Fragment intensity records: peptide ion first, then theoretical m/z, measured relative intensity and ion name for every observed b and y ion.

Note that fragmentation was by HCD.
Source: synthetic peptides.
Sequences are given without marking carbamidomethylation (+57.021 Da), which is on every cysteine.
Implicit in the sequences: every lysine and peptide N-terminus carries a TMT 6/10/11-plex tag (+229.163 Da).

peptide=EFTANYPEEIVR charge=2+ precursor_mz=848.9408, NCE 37
175.119/71 (y1)
274.187/8 (y2)
359.213/71 (b1)
387.271/24 (y3)
506.281/34 (b2)
516.314/30 (y4)
607.329/32 (b3)
645.357/3 (y5)
678.366/31 (b4)
742.409/36 (y6)
792.409/100 (b5)
905.473/24 (y7)
955.472/65 (b6)
1019.516/19 (y8)
1090.553/29 (y9)
1181.568/10 (b8)
1191.600/28 (y10)
1310.610/22 (b9)
1338.669/42 (y11)
1423.694/6 (b10)
1522.763/13 (b11)

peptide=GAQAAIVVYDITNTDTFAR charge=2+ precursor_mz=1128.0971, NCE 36
175.119/29 (y1)
287.192/11 (b1)
358.229/39 (b2)
486.287/60 (b3)
494.272/82 (y4)
557.324/56 (b4)
628.362/100 (b5)
741.446/87 (b6)
824.390/8 (y7)
840.514/58 (b7)
939.582/37 (b8)
1038.521/61 (y9)
1153.548/23 (y10)
1217.673/42 (b10)
1316.612/29 (y11)
1415.680/38 (y12)
1514.749/46 (y13)
1698.870/29 (y15)
1769.907/22 (y16)

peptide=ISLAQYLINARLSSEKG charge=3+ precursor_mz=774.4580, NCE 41
343.254/84 (b1)
430.286/69 (b2)
433.297/41 (y2)
538.817/8 (y8++)
543.370/59 (b3)
562.340/10 (y3)
595.838/10 (y9++)
614.407/46 (b4)
649.372/22 (y4)
708.922/10 (y11++)
736.404/45 (y5)
736.943/14 (b11++)
742.466/100 (b5)
790.454/8 (y12++)
849.488/35 (y6)
854.483/13 (y13++)
890.002/27 (y14++)
905.529/57 (b6)
946.544/9 (y15++)
990.060/56 (y16++)
1018.613/32 (b7)
1190.669/9 (y9)
1303.753/11 (y10)
1416.837/7 (y11)
1579.901/8 (y12)

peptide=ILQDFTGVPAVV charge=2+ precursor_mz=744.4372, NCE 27
217.155/12 (y2)
288.192/1 (y3)
385.245/70 (y4)
584.397/1 (b3)
699.424/4 (b4)
846.492/4 (b5)
947.540/6 (b6)
1004.561/27 (b7)
1103.630/100 (b8)
1271.720/6 (b10)

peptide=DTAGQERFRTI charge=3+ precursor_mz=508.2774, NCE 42
132.102/10 (y1)
233.150/10 (y2)
345.197/39 (b1)
346.714/8 (y5++)
389.251/10 (y3)
446.245/100 (b2)
494.256/16 (b7++)
503.775/3 (y8++)
517.282/49 (b3)
536.319/22 (y4)
539.294/4 (y9++)
567.791/15 (b8++)
574.303/42 (b4)
589.817/26 (y10++)
702.362/12 (b5)
831.405/5 (b6)

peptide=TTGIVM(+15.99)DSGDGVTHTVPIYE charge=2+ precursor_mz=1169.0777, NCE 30
311.124/31 (y2)
331.218/11 (b1)
432.266/7 (b2)
489.287/8 (b3)
521.261/68 (y4)
602.371/23 (b4)
620.329/12 (y5)
701.440/19 (b5)
808.893/39 (b14++)
848.475/6 (b6)
858.436/10 (y7)
859.417/100 (b15++)
908.951/71 (b16++)
957.477/6 (b17++)
959.483/5 (y8)
963.502/22 (b7)
1014.019/21 (b18++)
1050.534/2 (b8)
1095.551/9 (b19++)
1115.573/9 (y10)
1222.582/16 (b10)
1279.604/3 (b11)
1374.654/3 (y13)
1378.672/8 (b12)
1479.720/4 (b13)

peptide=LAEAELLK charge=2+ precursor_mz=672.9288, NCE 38
343.254/100 (b1)
414.291/48 (b2)
489.360/40 (y2)
543.334/64 (b3)
602.444/47 (y3)
614.371/33 (b4)
731.486/22 (y4)
743.414/55 (b5)
802.524/39 (y5)
856.498/31 (b6)
931.566/22 (y6)
1002.603/56 (y7)

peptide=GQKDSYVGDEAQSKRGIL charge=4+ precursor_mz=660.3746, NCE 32
287.192/2 (b1)
386.758/6 (b3++)
408.287/3 (y5++)
415.250/2 (b2)
444.271/100 (b4++)
451.803/3 (y6++)
487.787/8 (b5++)
515.832/1 (y7++)
551.351/57 (y8++)
569.319/19 (b6++)
615.872/95 (y9++)
618.853/15 (b7++)
647.364/6 (b8++)
673.385/3 (y10++)
701.896/14 (y11++)
704.877/85 (b9++)
727.730/5 (b14+++)
751.430/8 (y12++)
769.399/31 (b10++)
784.769/4 (y17+++)
804.917/6 (b11++)
832.962/4 (y13++)
868.946/2 (b12++)
876.478/33 (y14++)
933.992/2 (y15++)

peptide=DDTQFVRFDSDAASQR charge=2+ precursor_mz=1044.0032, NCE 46
175.119/92 (y1)
303.178/10 (y2)
345.197/40 (b1)
390.210/12 (y3)
460.224/87 (b2)
532.284/100 (y5)
561.272/25 (b3)
647.311/6 (y6)
677.335/7 (b9++)
689.330/75 (b4)
734.343/37 (y7)
778.365/11 (b11++)
814.395/5 (y14++)
836.399/45 (b5)
849.370/7 (y8)
935.467/15 (b6)
996.438/6 (y9)

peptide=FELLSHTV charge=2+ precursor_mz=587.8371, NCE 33
110.071/100 (immonium H)
219.134/18 (y2)
356.193/12 (y3)
377.239/3 (b1)
443.225/4 (y4)
478.774/34 (b6++)
506.281/26 (b2)
529.298/49 (b7++)
619.365/16 (b3)
732.449/21 (b4)
819.481/40 (b5)
956.540/2 (b6)

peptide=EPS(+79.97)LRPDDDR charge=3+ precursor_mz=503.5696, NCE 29
175.119/44 (y1)
290.146/100 (y2)
309.130/9 (y5++)
359.213/29 (b1)
387.180/5 (y6++)
405.173/10 (y3)
443.723/66 (y7++)
446.728/10 (b5++)
456.266/3 (b2)
552.768/2 (b7++)
575.748/3 (y9++)
610.281/17 (b8++)
617.253/30 (y5)
667.795/3 (b9++)

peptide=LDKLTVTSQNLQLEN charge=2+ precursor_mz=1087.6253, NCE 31
133.061/3 (y1)
262.103/3 (y2)
343.254/3 (b1)
375.187/4 (y3)
458.281/15 (b2)
503.246/6 (y4)
615.397/6 (b7++)
616.330/1 (y5)
658.913/4 (b8++)
722.942/16 (b9++)
779.964/64 (b10++)
815.539/4 (b3)
836.506/62 (b11++)
900.535/100 (b12++)
928.623/5 (b4)
957.077/30 (b13++)
1021.599/28 (b14++)
1029.671/5 (b5)
1128.739/8 (b6)
1229.787/4 (b7)
1316.819/1 (b8)
1444.878/2 (b9)
1558.921/2 (b10)
1672.005/1 (b11)